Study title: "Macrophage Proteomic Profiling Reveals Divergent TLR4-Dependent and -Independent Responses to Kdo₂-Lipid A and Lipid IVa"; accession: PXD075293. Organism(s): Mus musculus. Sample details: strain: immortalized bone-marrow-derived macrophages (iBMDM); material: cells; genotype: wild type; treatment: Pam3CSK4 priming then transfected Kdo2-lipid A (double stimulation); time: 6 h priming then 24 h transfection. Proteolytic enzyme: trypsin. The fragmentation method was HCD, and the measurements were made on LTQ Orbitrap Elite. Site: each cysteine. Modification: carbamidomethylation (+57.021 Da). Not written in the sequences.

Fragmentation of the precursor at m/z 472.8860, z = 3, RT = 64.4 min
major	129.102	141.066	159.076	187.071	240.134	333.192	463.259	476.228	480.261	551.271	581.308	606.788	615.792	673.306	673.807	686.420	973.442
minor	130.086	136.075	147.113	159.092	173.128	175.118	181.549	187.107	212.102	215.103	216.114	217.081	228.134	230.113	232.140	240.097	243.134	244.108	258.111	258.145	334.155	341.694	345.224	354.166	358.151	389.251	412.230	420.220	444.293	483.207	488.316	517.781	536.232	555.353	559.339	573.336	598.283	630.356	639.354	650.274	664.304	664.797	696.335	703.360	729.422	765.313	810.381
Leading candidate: ADEKYNDTFWK - near certain
Chemical formula: C65H89N15O21
Theoretical neutral mass: 1415.6357 Da
Precursor mass error: +0.3 ppm
Intensity explained: 56%
Bond coverage: 10 of 10
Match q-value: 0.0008
Organism: Mus musculus
Precursor neutral mass: 1415.636 Da
Termini: one end was not made by the enzyme
Residues whose order the peaks leave open: none
Explained peaks: y10²⁺ iso1 673.807, y10²⁺ 673.306, y9-H2O²⁺ 606.788, y1-H2O 129.102, y7 973.442, y9²⁺ 615.792, y2 333.192, b2 187.071, y4 581.308, a2 159.076, y3 480.261, y8²⁺ 551.271, internal EK-H2O 240.134, y1 147.113, y10-NH3²⁺ 664.797, y5 696.335, y6 810.381, Imm-Y 136.075, Imm-W 159.092, y1-NH3 130.086, y10-H2O²⁺ 664.304, internal EK 258.145, internal DT 217.081, internal FW 334.155, internal DEKY 536.232